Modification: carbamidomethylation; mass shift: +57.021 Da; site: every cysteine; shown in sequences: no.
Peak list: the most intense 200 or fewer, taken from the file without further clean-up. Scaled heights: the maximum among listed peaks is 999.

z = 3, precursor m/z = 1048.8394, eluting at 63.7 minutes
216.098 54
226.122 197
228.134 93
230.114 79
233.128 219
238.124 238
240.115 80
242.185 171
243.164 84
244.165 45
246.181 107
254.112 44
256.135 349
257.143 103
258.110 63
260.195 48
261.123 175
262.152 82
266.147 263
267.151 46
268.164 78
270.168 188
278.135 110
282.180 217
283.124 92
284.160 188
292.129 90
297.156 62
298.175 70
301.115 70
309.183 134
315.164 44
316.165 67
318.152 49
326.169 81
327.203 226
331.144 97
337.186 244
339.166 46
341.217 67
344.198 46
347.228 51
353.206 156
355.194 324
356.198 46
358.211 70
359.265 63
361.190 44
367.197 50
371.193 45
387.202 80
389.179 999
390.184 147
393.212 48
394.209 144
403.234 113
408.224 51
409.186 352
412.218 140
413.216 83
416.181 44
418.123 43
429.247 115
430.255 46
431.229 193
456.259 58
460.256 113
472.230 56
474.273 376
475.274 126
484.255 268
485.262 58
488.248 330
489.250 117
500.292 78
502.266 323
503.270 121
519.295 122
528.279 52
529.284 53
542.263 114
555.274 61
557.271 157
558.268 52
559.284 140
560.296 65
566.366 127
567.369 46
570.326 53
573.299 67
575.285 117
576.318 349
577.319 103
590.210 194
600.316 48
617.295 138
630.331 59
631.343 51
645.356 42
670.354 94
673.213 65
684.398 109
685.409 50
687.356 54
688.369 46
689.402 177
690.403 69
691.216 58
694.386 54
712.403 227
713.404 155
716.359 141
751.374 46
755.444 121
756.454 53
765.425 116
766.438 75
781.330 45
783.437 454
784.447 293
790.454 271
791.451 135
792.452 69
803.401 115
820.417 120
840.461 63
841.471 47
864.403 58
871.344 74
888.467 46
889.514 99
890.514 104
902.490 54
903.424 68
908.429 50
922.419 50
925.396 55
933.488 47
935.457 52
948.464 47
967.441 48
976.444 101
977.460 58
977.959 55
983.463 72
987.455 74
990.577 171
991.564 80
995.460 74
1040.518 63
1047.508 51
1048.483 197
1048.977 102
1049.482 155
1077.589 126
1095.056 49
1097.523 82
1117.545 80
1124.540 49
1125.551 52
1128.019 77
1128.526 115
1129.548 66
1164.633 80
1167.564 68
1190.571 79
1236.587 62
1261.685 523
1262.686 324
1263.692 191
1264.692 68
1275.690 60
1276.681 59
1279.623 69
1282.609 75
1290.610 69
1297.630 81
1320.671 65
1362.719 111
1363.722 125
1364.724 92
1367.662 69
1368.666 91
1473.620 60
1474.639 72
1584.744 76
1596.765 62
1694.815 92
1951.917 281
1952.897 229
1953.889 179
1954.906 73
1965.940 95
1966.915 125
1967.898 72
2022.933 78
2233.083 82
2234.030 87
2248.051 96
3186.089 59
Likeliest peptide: GQPKAPSVFPLAPCCGDTPSSTVTLGCLVK
Est. probability: 90%
Mass error: -15.6 ppm; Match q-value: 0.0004; Stretches of unproven order: G1-K4, A5-V8, P10-L11, P13-C14, C15-D17, V29-K30
Annotation: b5-NH3^2 = 233.13; y2 = 246.18; internal-PLA = 282.18; internal-PSV = 284.16; internal-LGC = 331.14; internal-VFP = 344.20; internal-FPL = 358.21; y3 = 359.27; b4-NH3 = 394.21; internal-PCC = 418.12; internal-FPLA = 429.25; internal-FPLA+i = 430.26; internal-PSVF = 431.23; y4-NH3 = 502.27; y4-NH3+i = 503.27; y4 = 519.30; internal-PSVFP = 528.28; y5-NH3 = 559.28; y5 = 576.32; y5+i = 577.32; y12^2 = 631.34; y6 = 689.40; y6+i = 690.40; internal-PCCGDT = 691.22; b8 = 765.43; y7 = 790.45; y7+i = 791.45; y7+2i = 792.45; y8 = 889.51; y8+i = 890.51; y18-H2O^2 = 967.44; y18^2 = 976.44; y9 = 990.58; y10 = 1077.59; y11 = 1164.63; y22^2 = 1190.57; y12 = 1261.69; y12+i = 1262.69; y12+2i = 1263.69; y12+3i = 1264.69; y13 = 1362.72; y13+i = 1363.72; y13+2i = 1364.72; y26^2 = 1367.66; y16 = 1694.82; y18 = 1951.92; y19 = 2022.93; y21 = 2233.08

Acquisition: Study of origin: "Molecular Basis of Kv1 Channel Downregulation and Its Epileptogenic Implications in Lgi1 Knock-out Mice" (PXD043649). This one is from Mus musculus. The sample: extract: anti-Kv1.2 immunoprecipitate (CHAPS-solubilised). Digest: trypsin. MS/MS acquired on Q Exactive.